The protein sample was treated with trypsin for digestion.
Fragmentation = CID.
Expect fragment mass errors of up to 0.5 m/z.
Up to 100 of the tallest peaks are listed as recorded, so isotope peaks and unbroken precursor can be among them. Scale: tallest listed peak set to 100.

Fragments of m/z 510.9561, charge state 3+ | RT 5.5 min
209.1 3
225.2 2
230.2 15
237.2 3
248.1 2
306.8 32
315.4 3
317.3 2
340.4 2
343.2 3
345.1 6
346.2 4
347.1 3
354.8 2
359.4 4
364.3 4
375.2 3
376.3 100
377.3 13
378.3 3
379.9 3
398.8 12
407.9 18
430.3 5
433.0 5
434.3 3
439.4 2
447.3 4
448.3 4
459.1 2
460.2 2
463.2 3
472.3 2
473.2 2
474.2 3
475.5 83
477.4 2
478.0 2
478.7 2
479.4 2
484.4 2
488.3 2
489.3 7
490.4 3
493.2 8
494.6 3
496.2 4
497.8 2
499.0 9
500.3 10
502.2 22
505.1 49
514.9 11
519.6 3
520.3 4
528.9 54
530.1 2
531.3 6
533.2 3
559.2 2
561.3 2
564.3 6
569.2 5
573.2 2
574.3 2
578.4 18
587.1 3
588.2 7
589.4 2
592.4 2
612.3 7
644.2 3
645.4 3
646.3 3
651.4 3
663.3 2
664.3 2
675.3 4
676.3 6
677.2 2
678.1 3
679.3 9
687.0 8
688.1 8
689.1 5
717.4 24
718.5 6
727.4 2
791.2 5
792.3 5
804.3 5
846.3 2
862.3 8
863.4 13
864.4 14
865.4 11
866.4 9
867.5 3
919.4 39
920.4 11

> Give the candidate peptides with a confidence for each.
{"(tmt)-SLTGESDHVK(tmt)": "99%"}

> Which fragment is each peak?
306.8	y3 2+
317.3	b1
376.3	y1
377.3	y1 isotope
398.8	y5-H2O 2+
407.9	y5 2+
430.3	b2
475.5	y2
505.1	parent-H2O 3+
528.9	b8 2+
531.3	b3
578.4	b9 2+
612.3	y3
717.4	b5
718.5	b5 isotope
727.4	y4
919.4	b7
920.4	b7 isotope

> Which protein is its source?
Plasma membrane calcium-transporting ATPase 4 (ATP2B4, P23634), residues 238 to 247 (not unique: other genes encoding it, 1).